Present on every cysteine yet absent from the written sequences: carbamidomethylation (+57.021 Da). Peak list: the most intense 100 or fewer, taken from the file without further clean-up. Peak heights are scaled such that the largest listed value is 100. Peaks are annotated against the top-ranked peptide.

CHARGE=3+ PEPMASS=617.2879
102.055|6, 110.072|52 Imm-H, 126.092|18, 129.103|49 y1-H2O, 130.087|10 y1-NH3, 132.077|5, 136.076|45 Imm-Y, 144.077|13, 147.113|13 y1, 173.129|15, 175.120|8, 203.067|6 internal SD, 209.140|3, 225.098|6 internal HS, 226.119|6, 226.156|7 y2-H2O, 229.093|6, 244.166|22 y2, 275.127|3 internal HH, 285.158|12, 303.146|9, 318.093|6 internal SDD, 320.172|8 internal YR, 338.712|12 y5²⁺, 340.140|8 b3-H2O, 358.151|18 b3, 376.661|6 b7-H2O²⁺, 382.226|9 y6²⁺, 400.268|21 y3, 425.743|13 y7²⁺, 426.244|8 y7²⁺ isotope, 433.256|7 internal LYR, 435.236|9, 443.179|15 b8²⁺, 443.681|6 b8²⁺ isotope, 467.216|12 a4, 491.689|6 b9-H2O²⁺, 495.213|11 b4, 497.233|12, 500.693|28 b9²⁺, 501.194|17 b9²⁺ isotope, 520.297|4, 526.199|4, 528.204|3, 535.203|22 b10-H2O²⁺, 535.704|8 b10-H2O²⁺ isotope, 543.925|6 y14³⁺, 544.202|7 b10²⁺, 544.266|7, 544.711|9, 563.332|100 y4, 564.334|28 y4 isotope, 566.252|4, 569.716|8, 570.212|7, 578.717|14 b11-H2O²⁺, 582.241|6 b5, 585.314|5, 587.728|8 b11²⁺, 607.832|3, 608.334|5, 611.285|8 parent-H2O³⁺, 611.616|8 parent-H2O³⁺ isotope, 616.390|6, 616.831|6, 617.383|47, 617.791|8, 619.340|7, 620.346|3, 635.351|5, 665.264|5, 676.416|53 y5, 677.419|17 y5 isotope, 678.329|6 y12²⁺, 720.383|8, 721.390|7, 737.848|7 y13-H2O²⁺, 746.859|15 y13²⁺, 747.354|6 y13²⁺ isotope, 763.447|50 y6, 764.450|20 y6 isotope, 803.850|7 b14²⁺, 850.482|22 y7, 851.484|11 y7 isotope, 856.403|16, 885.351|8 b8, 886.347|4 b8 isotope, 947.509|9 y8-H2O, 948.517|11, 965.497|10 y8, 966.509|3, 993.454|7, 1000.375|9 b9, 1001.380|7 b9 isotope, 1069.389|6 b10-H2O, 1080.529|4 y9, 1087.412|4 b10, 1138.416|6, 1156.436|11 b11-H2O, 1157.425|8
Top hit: YGHHSTSDDSSLYRPK
Confidence in the match: firm, 99%
Mods: none; Elemental formula: C79H116N24O28; Precursor mass error: +1.5 ppm; Intensity explained: 73%; Backbone bonds with an ion: 13 of 15; From protein: 2-oxoisovalerate dehydrogenase subunit alpha (PF3D7_1312600, Q8IEJ6); Position in protein: 315-330; Organism: Plasmodium falciparum; Observed mass: 1848.842 Da

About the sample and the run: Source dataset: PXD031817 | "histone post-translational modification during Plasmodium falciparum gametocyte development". The sample analysed here came from Plasmodium falciparum 3D7. Recorded for this sample: strain: 3D7; material: gametocytes; extract: acid-extracted histones, in-gel digest. Protease used: trypsin. Mass spectrometer: Q Exactive Plus.